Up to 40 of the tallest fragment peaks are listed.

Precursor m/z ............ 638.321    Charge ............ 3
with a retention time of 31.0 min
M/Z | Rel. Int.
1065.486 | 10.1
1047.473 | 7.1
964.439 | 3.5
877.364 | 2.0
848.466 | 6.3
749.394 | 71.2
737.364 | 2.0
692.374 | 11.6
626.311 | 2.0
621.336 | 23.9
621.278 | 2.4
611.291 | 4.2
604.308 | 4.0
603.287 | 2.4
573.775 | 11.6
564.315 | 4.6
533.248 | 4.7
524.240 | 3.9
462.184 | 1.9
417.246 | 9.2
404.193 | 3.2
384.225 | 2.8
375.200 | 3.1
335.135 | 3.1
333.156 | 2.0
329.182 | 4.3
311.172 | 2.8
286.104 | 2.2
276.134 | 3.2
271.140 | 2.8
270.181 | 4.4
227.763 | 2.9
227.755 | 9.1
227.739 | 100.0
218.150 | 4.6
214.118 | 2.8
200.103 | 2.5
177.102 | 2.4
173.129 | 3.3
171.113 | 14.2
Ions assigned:
218.150 → y2
417.246 → y4
564.315 → y5
621.336 → y6
311.172 → y6^2
692.374 → y7
749.394 → y8
375.200 → y8^2
848.466 → y9
171.113 → b2
270.181 → b3
384.225 → b4
604.308 → b6
964.439 → b10
1065.486 → b11
329.182 → y3-NH3
1047.473 → b11-H2O
200.103 → internal-AQ
214.118 → internal-VN
271.140 → internal-VNG
276.134 → internal-AGF
333.156 → internal-GAGF
335.135 → internal-NGY
404.193 → internal-GFAQ
Peptide candidates: {"AVVNGYSASDTVGAGFAQAK": "high, 99%"}
PTMs: none
Formula: C83H129N23O29
Share of listed intensity explained: 57%
Measured neutral mass: 1911.941 Da

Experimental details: The peptides come from proteins digested with trypsin. Fragment ions were generated by HCD.